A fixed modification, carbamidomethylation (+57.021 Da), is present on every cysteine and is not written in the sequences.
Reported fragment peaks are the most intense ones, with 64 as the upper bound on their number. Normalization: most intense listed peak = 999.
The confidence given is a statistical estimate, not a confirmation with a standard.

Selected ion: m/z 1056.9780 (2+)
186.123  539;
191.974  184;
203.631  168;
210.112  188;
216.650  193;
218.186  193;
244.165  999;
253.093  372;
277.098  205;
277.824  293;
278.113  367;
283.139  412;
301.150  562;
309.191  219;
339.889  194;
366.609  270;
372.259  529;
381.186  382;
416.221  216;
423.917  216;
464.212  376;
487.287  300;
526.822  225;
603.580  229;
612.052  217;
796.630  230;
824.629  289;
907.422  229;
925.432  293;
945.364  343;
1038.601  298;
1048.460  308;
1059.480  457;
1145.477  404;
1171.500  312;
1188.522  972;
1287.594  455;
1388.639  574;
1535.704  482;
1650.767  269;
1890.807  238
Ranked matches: {"GKDYNFTVENM(+31.99)SAHDKPK": "85%"}
PTMs: dioxidation on M11
Monoisotopic mass: 2111.9582 Da
Backbone bonds with an ion: 11 of 17
Source protein: Outermembrane protein (Fjoh_3514, A5FE38)
Location: 56-73
Precursor neutral mass: 2111.941 Da
Order taken from the database: G1-K2, N10-H14, P17-K18
Fragment ions: b(2)+ = 186.123, y(2)+ = 244.165, internal-HD = 253.093, internal-YN = 278.113, b(3)-H2O+ = 283.139, b(3)+ = 301.150, y(3)+ = 372.259, internal-HDK = 381.186, b(4)+ = 464.212, y(4)+ = 487.287, b(8)-H2O+ = 907.422, b(8)+ = 925.432, precursor-NH3++ = 1048.460, y(9)+ = 1059.480, y(10)-NH3+ = 1171.500, y(10)+ = 1188.522, y(11)+ = 1287.594, y(12)+ = 1388.639, y(13)+ = 1535.704

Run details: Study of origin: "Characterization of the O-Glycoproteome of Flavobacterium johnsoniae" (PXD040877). Origin (species): Flavobacterium johnsoniae UW101. Experimental condition: strain: UW101; material: soluble fraction; extract: SDS-PAGE gel bands, trypsin digest. The proteins had been digested by trypsin. The measurements were made on Orbitrap Fusion Lumos.